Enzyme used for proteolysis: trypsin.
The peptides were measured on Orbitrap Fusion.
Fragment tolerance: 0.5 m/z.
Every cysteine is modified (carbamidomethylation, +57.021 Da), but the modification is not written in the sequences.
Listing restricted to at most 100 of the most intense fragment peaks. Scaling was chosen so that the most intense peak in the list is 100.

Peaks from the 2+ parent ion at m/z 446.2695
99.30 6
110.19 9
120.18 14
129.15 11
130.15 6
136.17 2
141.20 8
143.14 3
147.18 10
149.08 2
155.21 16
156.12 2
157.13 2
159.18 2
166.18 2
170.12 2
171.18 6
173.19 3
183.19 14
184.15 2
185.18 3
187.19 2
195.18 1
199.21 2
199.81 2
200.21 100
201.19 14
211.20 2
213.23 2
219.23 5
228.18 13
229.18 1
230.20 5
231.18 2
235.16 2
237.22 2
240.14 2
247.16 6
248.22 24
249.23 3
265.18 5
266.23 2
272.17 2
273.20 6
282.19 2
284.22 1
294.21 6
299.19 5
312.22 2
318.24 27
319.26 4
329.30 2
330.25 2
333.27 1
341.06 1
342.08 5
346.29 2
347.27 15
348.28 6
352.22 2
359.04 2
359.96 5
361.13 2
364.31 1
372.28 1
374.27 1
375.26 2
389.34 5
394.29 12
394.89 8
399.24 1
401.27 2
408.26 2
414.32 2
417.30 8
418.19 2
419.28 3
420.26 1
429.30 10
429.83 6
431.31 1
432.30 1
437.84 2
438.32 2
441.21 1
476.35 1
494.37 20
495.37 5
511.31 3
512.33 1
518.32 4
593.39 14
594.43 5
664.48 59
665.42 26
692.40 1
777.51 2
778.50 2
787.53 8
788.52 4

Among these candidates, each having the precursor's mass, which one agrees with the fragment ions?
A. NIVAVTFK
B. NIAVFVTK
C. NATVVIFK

B. The number of matched b and y ions is 9 for A, 11 for B and 4 for C.

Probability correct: 99%
Identified fragments: {"y1": 147.18, "y2": 248.22, "y3": 347.27, "y4": 494.37, "y5": 593.39, "y6": 664.48, "y7": 777.51, "y7(2+)": 389.34, "b2": 228.18, "b3": 299.19, "y1-H2O": 129.15, "y2-H2O": 230.20, "y3-H2O": 329.30, "b3-NH3": 282.19, "a2": 200.21, "immonium F": 120.18, "y4+i": 495.37, "y5+i": 594.43, "y6+i": 665.42}